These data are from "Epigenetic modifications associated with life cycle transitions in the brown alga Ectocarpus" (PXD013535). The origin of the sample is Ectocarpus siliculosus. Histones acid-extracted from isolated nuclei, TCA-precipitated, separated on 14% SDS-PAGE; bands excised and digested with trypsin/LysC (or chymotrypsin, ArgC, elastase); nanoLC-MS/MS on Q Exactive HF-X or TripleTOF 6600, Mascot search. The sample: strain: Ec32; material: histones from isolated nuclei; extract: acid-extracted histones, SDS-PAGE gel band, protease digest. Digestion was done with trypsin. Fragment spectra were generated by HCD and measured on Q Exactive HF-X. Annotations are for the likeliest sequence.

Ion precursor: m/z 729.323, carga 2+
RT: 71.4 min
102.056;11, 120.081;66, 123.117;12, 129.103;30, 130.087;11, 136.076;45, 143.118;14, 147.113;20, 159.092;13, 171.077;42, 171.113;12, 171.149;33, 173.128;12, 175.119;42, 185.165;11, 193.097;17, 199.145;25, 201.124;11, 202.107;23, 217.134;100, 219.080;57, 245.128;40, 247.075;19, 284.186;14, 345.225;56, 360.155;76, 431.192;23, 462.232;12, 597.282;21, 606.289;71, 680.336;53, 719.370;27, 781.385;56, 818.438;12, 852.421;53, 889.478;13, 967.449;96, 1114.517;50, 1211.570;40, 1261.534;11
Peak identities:
* 175.119 = y1+ +R
* 345.225 = y3+ +GI
* 680.336 = y6+ +GYD
* 781.385 = y7+ +T
* 852.421 = y8+ +A
* 967.449 = y9+ +D
* 1114.517 = y10+ +F
* 1211.570 = y11+ +P
* 606.289 = y11++
* 247.075 = b2+ +DM
* 597.282 = y11-H2O++
* 219.080 = a2+
* 143.118 = internal-GI-CO
* 171.113 = internal-GI
* 217.134 = internal-PF-CO
* 245.128 = internal-PF
* 360.155 = internal-PFD
* 431.192 = internal-PFDA
* 120.081 = immonium F
* 136.076 = immonium Y
ID: DMPFDATGYDGIR (confidence 99%)
Calculated mass: 1456.6293 Da
Bonds covered: 8 of 12
Protein match: NADH:ubiquinone oxidoreductase complex I (Esi_0013_0187, D8LEE1)
Protein's organism: Ectocarpus siliculosus